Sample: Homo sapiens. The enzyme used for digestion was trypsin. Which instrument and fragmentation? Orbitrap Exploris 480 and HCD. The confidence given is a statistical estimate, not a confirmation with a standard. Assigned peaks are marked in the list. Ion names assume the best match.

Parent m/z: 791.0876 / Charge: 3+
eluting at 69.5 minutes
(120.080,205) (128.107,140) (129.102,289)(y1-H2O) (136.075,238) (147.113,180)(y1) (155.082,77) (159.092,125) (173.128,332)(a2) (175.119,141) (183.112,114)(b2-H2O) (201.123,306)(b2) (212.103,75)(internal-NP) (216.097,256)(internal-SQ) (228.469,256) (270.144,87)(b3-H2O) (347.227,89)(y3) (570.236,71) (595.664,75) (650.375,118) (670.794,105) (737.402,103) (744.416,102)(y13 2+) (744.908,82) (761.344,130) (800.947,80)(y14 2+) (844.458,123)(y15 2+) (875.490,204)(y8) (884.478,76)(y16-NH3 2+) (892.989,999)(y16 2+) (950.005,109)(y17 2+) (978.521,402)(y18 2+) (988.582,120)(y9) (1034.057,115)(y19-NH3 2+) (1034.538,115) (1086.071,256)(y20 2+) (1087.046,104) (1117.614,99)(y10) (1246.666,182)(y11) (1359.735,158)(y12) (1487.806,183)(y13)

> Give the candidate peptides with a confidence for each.
#1 VTSQGNPSIQLEELGSRVESLK, probability 0.99

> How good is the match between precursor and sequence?
With a calculated m/z of 791.0870, the error comes to +0.8 ppm.